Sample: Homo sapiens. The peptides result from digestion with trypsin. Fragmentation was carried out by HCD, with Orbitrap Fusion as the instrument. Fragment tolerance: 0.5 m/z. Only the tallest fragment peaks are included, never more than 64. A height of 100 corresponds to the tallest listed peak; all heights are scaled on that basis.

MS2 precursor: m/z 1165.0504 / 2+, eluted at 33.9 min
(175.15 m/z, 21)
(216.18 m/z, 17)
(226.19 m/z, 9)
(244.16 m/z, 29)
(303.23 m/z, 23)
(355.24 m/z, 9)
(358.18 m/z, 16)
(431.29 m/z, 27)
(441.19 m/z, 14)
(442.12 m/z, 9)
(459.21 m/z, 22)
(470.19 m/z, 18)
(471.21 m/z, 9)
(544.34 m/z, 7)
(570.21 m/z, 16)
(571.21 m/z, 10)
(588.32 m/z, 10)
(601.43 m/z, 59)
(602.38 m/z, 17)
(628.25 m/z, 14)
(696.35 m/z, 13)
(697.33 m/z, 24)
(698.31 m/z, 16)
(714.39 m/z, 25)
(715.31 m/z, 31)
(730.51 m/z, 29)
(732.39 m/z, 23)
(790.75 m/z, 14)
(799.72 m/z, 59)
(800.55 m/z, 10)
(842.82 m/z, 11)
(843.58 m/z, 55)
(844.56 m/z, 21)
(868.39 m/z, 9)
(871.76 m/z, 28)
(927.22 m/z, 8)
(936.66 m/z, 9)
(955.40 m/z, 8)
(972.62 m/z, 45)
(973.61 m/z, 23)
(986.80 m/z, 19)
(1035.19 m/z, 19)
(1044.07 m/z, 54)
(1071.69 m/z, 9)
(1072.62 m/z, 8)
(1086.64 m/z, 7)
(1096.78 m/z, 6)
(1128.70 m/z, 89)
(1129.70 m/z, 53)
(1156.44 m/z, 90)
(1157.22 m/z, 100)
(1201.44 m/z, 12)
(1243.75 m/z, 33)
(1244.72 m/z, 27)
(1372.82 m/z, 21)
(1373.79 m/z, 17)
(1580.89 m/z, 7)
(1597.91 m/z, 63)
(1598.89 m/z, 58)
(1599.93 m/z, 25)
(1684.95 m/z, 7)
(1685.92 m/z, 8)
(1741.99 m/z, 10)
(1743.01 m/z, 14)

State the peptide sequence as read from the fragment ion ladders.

The 2+ precursor at m/z 1165.0504 corresponds to a neutral mass of 2328.086 Da.

The y ions, taken from the C-terminus, build up from water plus a proton (19.018):
y1 175.15: +156.13 = R
y2 303.23: +128.08 = K/Q
y4 544.34: +241.11 = tentatively K/Q + L/I, order unknown
y5 601.43: +57.09 = G
y6 730.51: +129.08 = E
y7 843.58: +113.07 = L/I
y8 972.62: +129.04 = E
y9 1071.69: +99.07 = V
y10 1128.70: +57.01 = G
y11 1243.75: +115.05 = D
y12 1372.82: +129.07 = E
y14 1597.91: +225.09 = tentatively K/Q + P, order unknown
y15 1684.95: +87.04 = S
y16 1741.99: +57.04 = G
Intact peptide (MH+) less the final y ion: 587.10 = an unread stretch

b series, read from the N-terminus, starting from a proton (1.007):
b2 244.16: +243.15 = tentatively D + K/Q, or E + N, or G + W, or R + S, order unknown
b3 358.18: +114.02 = N
b4 459.21: +101.03 = T
b5 588.32: +129.11 = E
b7 732.39: +144.07 = tentatively G + S, order unknown
b(n) 1086.64: +354.25 = an unread stretch
b(n) 1201.44: +114.80 = D

The steps fix [243.15]NTEGS[225.09]EDGVELEG[241.11](K/Q)R, where a mass stands for residues that they leave open. L is written for L/I.

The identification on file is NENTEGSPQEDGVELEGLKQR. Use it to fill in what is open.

243.15 = NE (calculated 243.086)
225.09 = PQ (calculated 225.111)
241.11 = LK (calculated 241.179)
The whole peptide comes to 2328.083 Da, against 2328.086 measured.

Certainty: 99%
What each peak is: prec-H2O^2+ 1156.44, y10 1128.70, y14 1597.91, y14^2+ 799.72, y5 601.43, y14 isotope 1598.89, y7 843.58, y10 isotope 1129.70, y8 972.62, y11 1243.75, b7-NH3 715.31, y6 730.51, b2 244.16, y16^2+ 871.76, y3 or a4 431.29, y11 isotope 1244.72, b7-H2O 714.39, b7 732.39, y2 303.23, y8 isotope 973.61, b4 459.21, y1 175.15, y7 isotope 844.56, y12 1372.82, y18^2+ 986.80, a2 216.18, y12 isotope 1373.79, y5 isotope 602.38, b3 358.18, b5-H2O 570.21, b4-H2O 441.19, b6-NH3 628.25, b11 1201.44, y16 1741.99, b5 588.32, y9 1071.69, b2-H2O 226.19, y15 isotope 1685.92, y17-H2O^2+ 927.22, y9 isotope 1072.62, y4 544.34, y15 1684.95, b10 1086.64, y14-NH3 1580.89